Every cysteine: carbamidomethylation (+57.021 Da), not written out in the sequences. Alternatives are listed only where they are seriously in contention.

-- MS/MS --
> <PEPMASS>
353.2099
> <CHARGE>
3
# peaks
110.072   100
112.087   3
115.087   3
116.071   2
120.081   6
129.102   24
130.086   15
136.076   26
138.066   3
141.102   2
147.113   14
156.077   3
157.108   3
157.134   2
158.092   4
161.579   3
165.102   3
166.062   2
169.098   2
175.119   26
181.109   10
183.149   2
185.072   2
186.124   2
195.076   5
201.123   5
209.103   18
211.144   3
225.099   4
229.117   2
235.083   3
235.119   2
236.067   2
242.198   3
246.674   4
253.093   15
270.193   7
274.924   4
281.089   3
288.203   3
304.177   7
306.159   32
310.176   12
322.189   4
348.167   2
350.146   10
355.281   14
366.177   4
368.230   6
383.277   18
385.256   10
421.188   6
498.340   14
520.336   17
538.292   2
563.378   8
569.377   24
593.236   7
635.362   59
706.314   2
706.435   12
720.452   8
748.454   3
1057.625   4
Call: RLIHDIYK (possible); RILHDIYK (possible)
Interpreted peaks, assuming the first: 110.07 Imm-H | 112.09 Imm-R-NH3 | 129.10 y1-H2O | 130.09 y1-NH3 | 136.08 Imm-Y | 147.11 y1 | 201.12 internal-DI-CO | 225.10 internal-HD-CO | 229.12 internal-DI | 242.20 a2 | 253.09 internal-HD | 270.19 b2 | 310.18 y2 | 355.28 a3 | 366.18 internal-IHD | 383.28 b3 | 520.34 b4 | 538.29 y4 | 635.36 b5 | 720.45 a6 | 748.45 b6

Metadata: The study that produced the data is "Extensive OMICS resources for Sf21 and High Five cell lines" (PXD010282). Organisms in this study: Spodoptera frugiperda and Trichoplusia ni. The sample: strain: Sf21; material: cells; extract: tryptic peptides, high pH reversed-phase prefractionated; method: MaxQuant Andromeda peak list, HCD FTMS. Protease used: trypsin. Note that fragments of known charge are reported as if singly charged.